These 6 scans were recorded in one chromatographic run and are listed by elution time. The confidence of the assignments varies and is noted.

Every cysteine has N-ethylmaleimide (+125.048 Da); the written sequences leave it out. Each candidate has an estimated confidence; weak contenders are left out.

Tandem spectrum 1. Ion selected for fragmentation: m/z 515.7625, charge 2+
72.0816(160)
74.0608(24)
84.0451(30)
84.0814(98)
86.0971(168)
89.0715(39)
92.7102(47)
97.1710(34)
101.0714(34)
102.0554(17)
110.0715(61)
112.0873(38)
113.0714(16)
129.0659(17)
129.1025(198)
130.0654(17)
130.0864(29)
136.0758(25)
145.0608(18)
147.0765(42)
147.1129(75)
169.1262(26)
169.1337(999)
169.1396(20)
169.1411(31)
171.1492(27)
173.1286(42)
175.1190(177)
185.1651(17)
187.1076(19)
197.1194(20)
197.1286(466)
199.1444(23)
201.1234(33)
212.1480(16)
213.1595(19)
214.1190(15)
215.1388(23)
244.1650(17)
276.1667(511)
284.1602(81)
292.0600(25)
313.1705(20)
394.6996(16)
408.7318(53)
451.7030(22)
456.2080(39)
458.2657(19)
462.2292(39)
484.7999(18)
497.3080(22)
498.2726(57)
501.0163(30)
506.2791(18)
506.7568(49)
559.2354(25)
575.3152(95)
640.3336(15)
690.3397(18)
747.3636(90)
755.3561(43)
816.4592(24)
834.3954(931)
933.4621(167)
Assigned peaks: y1 +R at 175.1190 | y2 +T at 276.1667 | y4 +AD at 462.2292 | y5 +L at 575.3152 | y6 +D at 690.3397 | y7 +G at 747.3636 | y8 +S at 834.3954 | y9 +V at 933.4621 | b2 +PV at 197.1286 | b3 +S at 284.1602 | b5 +GD at 456.2080 | b7 +LA at 640.3336 | b8 +D at 755.3561 | a2 at 169.1337 | precursor-H2O++ at 506.7568 | internal SG at 145.0608 | internal VS at 187.1076 | immonium V at 72.0816 | immonium T at 74.0608 | immonium L/I at 86.0971 | immonium R-NH3 at 112.0873
Hits:
- PVSGDLADTR (confidence 0.99)
Molecular formula: C42H71N13O17
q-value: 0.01
Protein: Splicing factor 3B subunit 3 (Sf3b3, Q9W0M7)
Taxon: Drosophila melanogaster
Termini: one end was not made by the enzyme

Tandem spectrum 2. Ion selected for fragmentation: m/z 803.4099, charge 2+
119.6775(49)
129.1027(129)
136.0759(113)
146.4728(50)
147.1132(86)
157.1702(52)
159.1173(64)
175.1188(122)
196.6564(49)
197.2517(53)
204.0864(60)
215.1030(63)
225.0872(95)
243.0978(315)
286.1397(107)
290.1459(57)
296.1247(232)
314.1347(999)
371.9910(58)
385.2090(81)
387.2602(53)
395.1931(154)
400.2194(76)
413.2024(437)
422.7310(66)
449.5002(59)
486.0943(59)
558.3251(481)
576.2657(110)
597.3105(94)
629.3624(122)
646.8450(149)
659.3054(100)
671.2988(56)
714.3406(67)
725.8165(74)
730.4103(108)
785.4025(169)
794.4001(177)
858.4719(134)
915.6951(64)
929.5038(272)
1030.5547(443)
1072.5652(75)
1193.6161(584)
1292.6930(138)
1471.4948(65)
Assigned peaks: y1 +K at 147.1132 | y5 at 558.3251 | y6 +A at 629.3624 | y7 +T at 730.4103 | y8 +Q at 858.4719 | y9 +A at 929.5038 | y10 +T at 1030.5547 | y11 +Y at 1193.6161 | y11++ at 597.3105 | y12 +V at 1292.6930 | y12++ at 646.8450 | b2 +[Acetyl]-EA at 243.0978 | b3 +A at 314.1347 | b4 +V at 413.2024 | b5 +Y at 576.2657 | y1-H2O at 129.1027 | b2-H2O at 225.0872 | b3-H2O at 296.1247 | b4-H2O at 395.1931 | b6-H2O at 659.3054 | a2 at 215.1030 | a3 at 286.1397 | a4 at 385.2090 | precursor-H2O++ at 794.4001 | immonium Y at 136.0759
Hits:
- [Acetyl]-EAAVYTAQTAPGEKK (confidence 0.75)
- something unlisted (confidence 0.25)

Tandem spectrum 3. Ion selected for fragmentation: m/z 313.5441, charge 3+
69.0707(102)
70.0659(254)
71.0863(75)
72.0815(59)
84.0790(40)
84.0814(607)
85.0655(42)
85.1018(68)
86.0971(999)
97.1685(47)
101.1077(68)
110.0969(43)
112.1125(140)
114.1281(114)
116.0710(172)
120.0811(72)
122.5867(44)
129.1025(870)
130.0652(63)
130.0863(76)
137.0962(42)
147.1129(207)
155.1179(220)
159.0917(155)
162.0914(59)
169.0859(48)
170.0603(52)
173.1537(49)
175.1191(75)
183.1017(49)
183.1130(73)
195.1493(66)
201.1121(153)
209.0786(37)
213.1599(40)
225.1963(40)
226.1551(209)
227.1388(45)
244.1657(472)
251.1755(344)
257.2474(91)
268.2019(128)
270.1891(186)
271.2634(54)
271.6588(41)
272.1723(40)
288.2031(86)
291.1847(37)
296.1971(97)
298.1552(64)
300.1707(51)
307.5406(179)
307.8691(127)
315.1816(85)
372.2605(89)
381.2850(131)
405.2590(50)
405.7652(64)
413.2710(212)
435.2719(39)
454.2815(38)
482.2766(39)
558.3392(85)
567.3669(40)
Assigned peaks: y1 +K at 147.1129 | y2 +P at 244.1657 | y2++ at 122.5867 | y3 +K at 372.2605 | y4 +W at 558.3392 | b2 +[Delta:H(2)C(2)]-IK at 268.2019 | b3 +I at 381.2850 | b4 +W at 567.3669 | y1-H2O at 129.1025 | y1-NH3 at 130.0863 | y2-H2O at 226.1551 | y2-NH3 at 227.1388 | b2-NH3 at 251.1755 | a1 at 112.1125 | precursor-H2O+++ at 307.5406 | precursor-NH3+++ at 307.8691 | internal IW at 300.1707 | internal WK at 315.1816 | immonium P at 70.0659 | immonium K-NH3 at 84.0814 | immonium L/I at 86.0971 | immonium K at 101.1077 | immonium W at 159.0917
Hits:
- [Delta:H(2)C(2)]-IKIWKPK (confidence 0.80)
- something unlisted (confidence 0.20)

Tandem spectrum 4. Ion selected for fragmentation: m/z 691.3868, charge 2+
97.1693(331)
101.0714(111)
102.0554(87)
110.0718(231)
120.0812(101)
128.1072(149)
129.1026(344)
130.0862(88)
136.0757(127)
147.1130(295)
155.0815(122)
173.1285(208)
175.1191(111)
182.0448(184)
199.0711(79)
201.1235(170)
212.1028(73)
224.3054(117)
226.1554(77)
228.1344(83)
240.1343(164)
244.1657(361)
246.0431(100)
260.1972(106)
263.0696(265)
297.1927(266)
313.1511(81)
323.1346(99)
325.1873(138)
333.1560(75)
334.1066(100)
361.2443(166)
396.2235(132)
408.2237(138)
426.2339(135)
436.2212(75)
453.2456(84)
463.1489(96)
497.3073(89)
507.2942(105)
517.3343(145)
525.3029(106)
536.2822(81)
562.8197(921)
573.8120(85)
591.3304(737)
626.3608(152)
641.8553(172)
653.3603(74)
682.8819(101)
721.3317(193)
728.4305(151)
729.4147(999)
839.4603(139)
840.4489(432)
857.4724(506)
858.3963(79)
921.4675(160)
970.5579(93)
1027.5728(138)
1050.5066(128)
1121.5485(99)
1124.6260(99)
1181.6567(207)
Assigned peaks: y1 +K at 147.1130 | y2 +I at 260.1972 | y3 +T at 361.2443 | y5 +GV at 517.3343 | y7 +PN[Deamidated] at 729.4147 | y8 +Q at 857.4724 | y9 +I at 970.5579 | y10 +G at 1027.5728 | y11 +P at 1124.6260 | y11++ at 562.8197 | y12 +G at 1181.6567 | y12++ at 591.3304 | y13++ +T at 641.8553 | b2 +VT at 201.1235 | b6 at 525.3029 | b7 +Q at 653.3603 | y1-H2O at 129.1026 | y1-NH3 at 130.0862 | y8-H2O at 839.4603 | y8-NH3 at 840.4489 | b3-H2O at 240.1343 | b6-H2O at 507.2942 | a2 at 173.1285 | a6 at 497.3073 | precursor-NH3++ at 682.8819 | internal GP at 155.0815 | internal GPG at 212.1028 | internal TGPG at 313.1511 | internal GPGI at 325.1873 | internal PGIQ at 396.2235 | immonium Q at 101.0714
Hits:
- VTGPGIQPN[Deamidated]GVTIK (confidence 0.98)
Molecular formula: C61H104N16O20
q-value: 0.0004
Protein: Filamin-A (cher, Q9VEN1)
Taxon: Drosophila melanogaster

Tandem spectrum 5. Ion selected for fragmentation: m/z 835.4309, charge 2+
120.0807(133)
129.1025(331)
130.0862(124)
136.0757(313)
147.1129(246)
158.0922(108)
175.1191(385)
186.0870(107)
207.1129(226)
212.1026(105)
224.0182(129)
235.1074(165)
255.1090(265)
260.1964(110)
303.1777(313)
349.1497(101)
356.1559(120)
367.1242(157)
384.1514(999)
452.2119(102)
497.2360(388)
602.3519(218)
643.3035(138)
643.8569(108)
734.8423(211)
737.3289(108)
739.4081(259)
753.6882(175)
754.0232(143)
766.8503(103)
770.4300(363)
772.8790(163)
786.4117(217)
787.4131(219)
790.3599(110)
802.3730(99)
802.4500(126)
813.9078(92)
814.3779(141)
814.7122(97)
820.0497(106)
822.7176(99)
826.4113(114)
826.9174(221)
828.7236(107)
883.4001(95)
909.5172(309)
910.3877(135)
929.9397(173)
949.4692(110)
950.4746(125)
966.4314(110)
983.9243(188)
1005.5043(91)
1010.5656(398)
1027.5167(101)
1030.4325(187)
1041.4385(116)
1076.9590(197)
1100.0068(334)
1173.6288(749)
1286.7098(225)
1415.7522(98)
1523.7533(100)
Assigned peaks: y1 +K at 147.1129 | y2 +I at 260.1964 | y6 at 602.3519 | y7 +H at 739.4081 | y9 +GI at 909.5172 | y10 +T at 1010.5656 | y11 +Y at 1173.6288 | y12 +I at 1286.7098 | y12++ at 643.8569 | y13 +E at 1415.7522 | b2 +[Delta:H(2)C(2)]-NN at 255.1090 | b3 +E at 384.1514 | b4 +I at 497.2360 | b14 at 1523.7533 | y1-H2O at 129.1025 | y1-NH3 at 130.0862 | b3-NH3 at 367.1242 | a3 at 356.1559 | precursor-NH3++ at 826.9174 | immonium Y at 136.0757
Hits:
- [Delta:H(2)C(2)]-NNEIYTGIHGGEVIK (confidence 0.90)
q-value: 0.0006
Protein: Adipocyte plasma membrane-associated protein Hemomucin (Hmu, Q9VB46)
Taxon: Drosophila melanogaster

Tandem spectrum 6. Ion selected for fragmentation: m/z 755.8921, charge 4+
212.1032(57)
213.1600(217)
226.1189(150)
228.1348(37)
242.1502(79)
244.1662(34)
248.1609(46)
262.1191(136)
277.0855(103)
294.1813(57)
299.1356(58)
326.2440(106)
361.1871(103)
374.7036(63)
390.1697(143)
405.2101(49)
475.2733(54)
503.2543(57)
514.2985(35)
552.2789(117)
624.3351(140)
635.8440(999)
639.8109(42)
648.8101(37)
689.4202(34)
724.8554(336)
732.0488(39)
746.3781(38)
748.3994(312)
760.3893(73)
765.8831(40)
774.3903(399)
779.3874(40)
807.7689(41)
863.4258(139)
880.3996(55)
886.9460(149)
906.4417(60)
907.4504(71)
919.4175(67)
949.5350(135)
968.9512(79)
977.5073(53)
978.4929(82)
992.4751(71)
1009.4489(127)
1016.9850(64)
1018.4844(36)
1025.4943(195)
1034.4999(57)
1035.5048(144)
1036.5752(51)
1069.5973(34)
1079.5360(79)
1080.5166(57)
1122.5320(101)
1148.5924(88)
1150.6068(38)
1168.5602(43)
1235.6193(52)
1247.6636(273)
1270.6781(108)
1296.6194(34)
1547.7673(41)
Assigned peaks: y2 +TK at 248.1609 | y6 at 689.4202 | y8 +PY at 949.5350 | y8++ at 475.2733 | y9 +S at 1036.5752 | y10 +N at 1150.6068 | y11 +P at 1247.6636 | y11++ at 624.3351 | b9 at 978.4929 | b10 +T at 1079.5360 | b14++ at 724.8554 | b15 +V at 1547.7673 | b15++ at 774.3903 | b17++ +PQ at 886.9460 | b15-NH3++ at 765.8831 | internal PNS at 299.1356 | internal YLQ at 405.2101
Hits:
- GGSTWRPHVTPTGNVPQPNSPYLQTVTK selected as M+1 (confidence 0.90)
Molecular formula: C134H207N39O41
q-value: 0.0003
Protein: PDZ and LIM domain protein Zasp (Zasp52, A1ZA47)
Taxon: Drosophila melanogaster

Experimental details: The sample material stems from Drosophila melanogaster. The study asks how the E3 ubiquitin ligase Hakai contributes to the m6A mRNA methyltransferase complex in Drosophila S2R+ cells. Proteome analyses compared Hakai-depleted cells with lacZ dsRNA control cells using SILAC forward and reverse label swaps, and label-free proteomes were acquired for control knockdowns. The protease here was trypsin. Recorded with HCD fragmentation (instrument: Q Exactive Plus).